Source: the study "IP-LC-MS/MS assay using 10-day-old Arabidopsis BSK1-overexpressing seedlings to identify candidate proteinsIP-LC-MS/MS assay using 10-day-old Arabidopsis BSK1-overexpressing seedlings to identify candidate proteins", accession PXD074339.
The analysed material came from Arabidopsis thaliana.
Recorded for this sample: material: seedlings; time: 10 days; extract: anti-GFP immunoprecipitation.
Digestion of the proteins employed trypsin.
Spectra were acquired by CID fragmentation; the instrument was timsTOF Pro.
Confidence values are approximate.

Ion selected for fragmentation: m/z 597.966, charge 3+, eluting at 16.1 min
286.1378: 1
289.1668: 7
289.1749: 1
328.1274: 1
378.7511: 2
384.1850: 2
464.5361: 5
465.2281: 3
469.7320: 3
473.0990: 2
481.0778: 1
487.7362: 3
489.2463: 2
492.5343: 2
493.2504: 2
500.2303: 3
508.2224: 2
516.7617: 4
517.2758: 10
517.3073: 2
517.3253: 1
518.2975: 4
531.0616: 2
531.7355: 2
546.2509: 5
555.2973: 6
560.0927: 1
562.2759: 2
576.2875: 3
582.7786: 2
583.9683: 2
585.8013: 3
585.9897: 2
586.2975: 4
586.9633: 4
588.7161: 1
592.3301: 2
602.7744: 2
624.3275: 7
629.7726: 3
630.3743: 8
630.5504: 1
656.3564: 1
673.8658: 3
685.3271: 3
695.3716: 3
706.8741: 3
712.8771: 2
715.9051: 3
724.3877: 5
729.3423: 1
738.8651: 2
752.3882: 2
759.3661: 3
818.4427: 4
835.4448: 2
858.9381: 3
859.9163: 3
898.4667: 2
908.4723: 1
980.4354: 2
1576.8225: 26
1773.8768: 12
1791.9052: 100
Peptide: SQETKREDSTILDGGR (prob. 0.90)
Modified residues: none; Chemical formula: C71H122N24O30; Calculated monoisotopic mass: 1790.8759 Da; Intensity explained: 54%; Cleavages seen: 7 of 15; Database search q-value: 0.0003; Order not fixed by the main ion series: S1-Q2, K5-D8, S9-T10, L12-D13, G14-R16
Interpreted peaks:
289.1668,y_3
487.7362,b_8++
517.2758,y_5
630.3743,y_6
673.8658,y_12++
724.3877,y_13++
752.3882,b_13++
818.4427,y_8
1576.8225,y_14
1791.9052,prec